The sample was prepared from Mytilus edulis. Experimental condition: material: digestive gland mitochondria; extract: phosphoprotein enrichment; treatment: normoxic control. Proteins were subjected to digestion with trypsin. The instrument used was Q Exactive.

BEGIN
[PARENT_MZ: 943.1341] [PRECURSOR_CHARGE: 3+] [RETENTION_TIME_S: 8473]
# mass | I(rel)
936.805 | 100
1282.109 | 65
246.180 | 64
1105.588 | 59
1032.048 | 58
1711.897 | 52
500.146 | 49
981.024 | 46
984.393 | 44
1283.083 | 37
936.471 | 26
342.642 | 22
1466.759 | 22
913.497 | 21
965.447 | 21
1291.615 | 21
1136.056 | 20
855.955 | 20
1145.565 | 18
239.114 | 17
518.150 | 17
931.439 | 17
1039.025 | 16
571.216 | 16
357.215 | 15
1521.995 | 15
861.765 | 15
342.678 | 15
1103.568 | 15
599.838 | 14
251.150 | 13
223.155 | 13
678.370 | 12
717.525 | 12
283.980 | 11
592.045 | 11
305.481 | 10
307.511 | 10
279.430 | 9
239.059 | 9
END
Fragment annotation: no ion series assigned
Proposed peptides: not identified
Neutral mass: 2826.380 Da